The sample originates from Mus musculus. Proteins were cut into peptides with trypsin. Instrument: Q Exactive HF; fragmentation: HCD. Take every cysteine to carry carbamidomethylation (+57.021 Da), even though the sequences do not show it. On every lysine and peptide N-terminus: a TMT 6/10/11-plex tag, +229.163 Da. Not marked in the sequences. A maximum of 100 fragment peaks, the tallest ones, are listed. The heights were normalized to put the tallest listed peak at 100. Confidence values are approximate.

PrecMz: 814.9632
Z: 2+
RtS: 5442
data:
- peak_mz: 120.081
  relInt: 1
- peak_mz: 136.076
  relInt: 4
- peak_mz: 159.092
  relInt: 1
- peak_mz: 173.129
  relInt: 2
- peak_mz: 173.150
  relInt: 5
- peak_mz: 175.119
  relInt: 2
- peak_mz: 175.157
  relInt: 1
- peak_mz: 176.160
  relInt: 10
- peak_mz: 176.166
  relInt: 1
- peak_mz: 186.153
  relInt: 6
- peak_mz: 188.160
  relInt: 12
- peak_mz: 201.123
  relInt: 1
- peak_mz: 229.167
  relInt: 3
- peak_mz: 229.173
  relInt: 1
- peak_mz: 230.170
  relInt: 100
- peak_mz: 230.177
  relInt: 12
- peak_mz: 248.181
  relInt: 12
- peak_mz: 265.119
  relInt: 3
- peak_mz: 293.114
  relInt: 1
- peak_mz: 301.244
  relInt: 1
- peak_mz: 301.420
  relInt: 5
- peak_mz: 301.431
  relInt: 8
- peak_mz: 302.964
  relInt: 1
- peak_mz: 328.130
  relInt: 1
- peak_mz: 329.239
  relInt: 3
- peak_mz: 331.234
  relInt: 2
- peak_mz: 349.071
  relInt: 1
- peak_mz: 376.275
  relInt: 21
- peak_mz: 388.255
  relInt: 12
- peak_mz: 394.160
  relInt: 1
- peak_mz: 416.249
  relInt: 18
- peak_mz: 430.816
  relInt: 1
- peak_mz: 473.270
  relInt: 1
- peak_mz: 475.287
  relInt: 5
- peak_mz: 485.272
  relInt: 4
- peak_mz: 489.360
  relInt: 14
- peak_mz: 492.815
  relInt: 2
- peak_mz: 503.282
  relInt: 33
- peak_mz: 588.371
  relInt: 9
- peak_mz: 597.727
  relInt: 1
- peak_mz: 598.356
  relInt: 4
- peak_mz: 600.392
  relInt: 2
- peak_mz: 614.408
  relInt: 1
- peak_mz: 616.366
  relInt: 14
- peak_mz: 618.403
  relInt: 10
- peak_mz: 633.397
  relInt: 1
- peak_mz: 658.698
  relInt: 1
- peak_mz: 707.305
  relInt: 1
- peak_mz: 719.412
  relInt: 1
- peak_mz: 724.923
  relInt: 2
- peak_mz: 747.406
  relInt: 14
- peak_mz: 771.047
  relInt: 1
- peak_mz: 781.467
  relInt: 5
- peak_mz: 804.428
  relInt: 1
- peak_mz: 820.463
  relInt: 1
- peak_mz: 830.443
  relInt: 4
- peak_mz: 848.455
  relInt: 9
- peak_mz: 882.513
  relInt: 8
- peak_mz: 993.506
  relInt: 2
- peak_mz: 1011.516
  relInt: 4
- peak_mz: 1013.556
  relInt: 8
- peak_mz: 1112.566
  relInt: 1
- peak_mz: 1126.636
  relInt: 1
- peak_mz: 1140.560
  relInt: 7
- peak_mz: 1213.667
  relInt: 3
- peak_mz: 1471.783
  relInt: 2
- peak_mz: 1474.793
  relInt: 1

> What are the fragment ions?
136.076 imm. Y, 159.092 imm. W, 173.129 internal SI-CO, 201.123 internal SI, 230.170 whole tag, 265.119 internal TY, 293.114 internal YE, 376.275 y1, 388.255 a1, 394.160 internal TYE, 416.249 b1, 475.287 a2, 485.272 b2-H2O, 489.360 y2, 503.282 b2, 588.371 a3, 598.356 b3-H2O, 600.392 y3-H2O, 616.366 b3, 618.403 y3, 719.412 a4, 747.406 b4, 781.467 y4, 820.463 a5, 830.443 b5-H2O, 848.455 b5, 882.513 y5, 993.506 b6-H2O, 1011.516 b6, 1013.556 y6, 1112.566 a7, 1126.636 y7, 1140.560 b7, 1213.667 y8

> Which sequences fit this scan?
1. WSIMTYELK, probability 99%

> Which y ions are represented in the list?
y1, y2, y3, y4, y5, y6, y7 and y8.